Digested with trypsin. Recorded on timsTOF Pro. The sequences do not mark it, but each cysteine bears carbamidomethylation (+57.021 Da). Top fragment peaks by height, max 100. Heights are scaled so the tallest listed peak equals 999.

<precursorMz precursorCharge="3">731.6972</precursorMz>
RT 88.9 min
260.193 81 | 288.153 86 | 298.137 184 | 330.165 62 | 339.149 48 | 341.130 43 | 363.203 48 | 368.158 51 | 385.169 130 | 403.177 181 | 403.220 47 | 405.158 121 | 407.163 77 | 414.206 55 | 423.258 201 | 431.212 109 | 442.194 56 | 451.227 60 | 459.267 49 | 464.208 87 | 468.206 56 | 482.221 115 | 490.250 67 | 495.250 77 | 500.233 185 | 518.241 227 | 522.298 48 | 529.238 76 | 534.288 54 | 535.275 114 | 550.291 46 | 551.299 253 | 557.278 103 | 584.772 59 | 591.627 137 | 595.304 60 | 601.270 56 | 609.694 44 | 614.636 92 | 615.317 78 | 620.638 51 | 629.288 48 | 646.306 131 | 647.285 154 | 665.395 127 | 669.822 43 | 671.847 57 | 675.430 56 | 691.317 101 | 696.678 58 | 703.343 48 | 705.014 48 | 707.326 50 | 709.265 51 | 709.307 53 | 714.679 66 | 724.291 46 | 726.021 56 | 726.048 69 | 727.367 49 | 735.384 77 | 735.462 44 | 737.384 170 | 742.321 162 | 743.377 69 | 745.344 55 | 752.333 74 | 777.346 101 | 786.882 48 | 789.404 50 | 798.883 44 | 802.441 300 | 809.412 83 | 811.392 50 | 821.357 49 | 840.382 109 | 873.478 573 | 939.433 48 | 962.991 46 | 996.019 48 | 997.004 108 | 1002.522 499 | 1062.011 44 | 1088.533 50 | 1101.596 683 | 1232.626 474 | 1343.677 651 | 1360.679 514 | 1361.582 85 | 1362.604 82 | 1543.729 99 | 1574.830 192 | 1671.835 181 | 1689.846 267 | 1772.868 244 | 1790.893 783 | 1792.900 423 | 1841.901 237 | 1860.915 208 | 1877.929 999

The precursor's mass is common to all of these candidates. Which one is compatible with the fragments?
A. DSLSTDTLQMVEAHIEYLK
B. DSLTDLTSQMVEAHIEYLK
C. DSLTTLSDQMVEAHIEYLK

Answer: A
Tally of matched b and y ions: 17 for A, 12 for B and 13 for C.

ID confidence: 99%
Fragment ions:
- 1877.929: y16
- 1790.893: y15
- 1101.596: y9
- 1343.677: y11-NH3
- 873.478: y7
- 1360.679: y11
- 1002.522: y8
- 1232.626: y10
- 802.441: y6
- 1689.846: y14
- 551.299: y9²⁺
- 1772.868: y15-H2O
- 1860.915: y16-NH3
- 423.258: y3
- 1574.830: y13
- 298.137: b3-H2O
- 403.177: b4
- 1671.835: y14-H2O
- 737.384: y12²⁺
- 385.169: b4-H2O
- 665.395: y5
- 405.158: internal-STDT
- 535.275: y4-NH3
- 431.212: internal-TDTL
- 288.153: a3
- 260.193: y2
- 330.165: internal-DTL
- 451.227: internal-EAHI
- 671.847: y11-H2O²⁺
- 726.021: precursor-NH3³⁺
- 534.288: y4-H2O
- 996.019: y17²⁺